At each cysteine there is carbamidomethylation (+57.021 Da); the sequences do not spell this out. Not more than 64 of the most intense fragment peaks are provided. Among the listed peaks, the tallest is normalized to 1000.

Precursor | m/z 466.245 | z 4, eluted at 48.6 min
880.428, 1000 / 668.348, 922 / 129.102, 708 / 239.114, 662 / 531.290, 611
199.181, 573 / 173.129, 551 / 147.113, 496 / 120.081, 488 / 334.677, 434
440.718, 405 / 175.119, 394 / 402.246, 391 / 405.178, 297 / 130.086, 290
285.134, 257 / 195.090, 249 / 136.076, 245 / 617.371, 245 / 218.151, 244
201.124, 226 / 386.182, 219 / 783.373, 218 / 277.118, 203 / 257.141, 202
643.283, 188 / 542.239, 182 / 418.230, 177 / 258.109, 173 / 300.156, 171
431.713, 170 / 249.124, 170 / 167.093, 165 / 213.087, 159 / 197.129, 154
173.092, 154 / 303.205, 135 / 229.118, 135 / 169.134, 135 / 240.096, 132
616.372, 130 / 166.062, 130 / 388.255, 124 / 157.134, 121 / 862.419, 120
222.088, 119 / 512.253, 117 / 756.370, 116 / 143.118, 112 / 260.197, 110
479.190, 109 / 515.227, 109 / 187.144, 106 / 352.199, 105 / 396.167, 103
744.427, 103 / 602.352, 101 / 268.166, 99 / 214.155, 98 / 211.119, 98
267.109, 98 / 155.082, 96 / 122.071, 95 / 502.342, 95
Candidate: LITHFEQIPDHEVQR, 0.99
Molecular formula: C83H128N24O25 | Matched intensity: 45% | Bonds covered: 7 of 14 | Measured neutral mass: 1860.951 Da
Interpreted peaks:
880.428, 1000 = y7 / 668.348, 922 = y5 / 129.102, 708 = ? / 239.114, 662 = ? / 531.290, 611 = y4
199.181, 573 = a2 / 173.129, 551 = ? / 147.113, 496 = ? / 120.081, 488 = imm F / 334.677, 434 = y5^2
440.718, 405 = y7^2 / 175.119, 394 = y1 / 402.246, 391 = y3 / 405.178, 297 = int(FEQ) / 130.086, 290 = ?
285.134, 257 = ? / 195.090, 249 = ? / 136.076, 245 = ? / 617.371, 245 = ? / 218.151, 244 = ?
201.124, 226 = ? / 386.182, 219 = int(THF) / 783.373, 218 = y6 / 277.118, 203 = ? / 257.141, 202 = y4-H2O^2
643.283, 188 = ? / 542.239, 182 = int(HFEQ) / 418.230, 177 = ? / 258.109, 173 = ? / 300.156, 171 = ?
431.713, 170 = y7-H2O^2 / 249.124, 170 = ? / 167.093, 165 = ? / 213.087, 159 = ? / 197.129, 154 = ?
173.092, 154 = ? / 303.205, 135 = ? / 229.118, 135 = ? / 169.134, 135 = ? / 240.096, 132 = ?
616.372, 130 = ? / 166.062, 130 = ? / 388.255, 124 = ? / 157.134, 121 = ? / 862.419, 120 = y7-H2O
222.088, 119 = ? / 512.253, 117 = y12^3 / 756.370, 116 = ? / 143.118, 112 = ? / 260.197, 110 = ?
479.190, 109 = int(PDHE) / 515.227, 109 = int(THFE) / 187.144, 106 = ? / 352.199, 105 = int(ITH) / 396.167, 103 = ?
744.427, 103 = ? / 602.352, 101 = ? / 268.166, 99 = ? / 214.155, 98 = ? / 211.119, 98 = ?
267.109, 98 = ? / 155.082, 96 = ? / 122.071, 95 = ? / 502.342, 95 = ?

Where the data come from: The sample material stems from Treponema denticola ATCC 35405. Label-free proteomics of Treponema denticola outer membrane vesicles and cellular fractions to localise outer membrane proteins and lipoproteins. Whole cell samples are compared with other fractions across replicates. The sample: strain: ATCC 35405. Digestion: trypsin. Instrument: Q Exactive (fragmentation by HCD).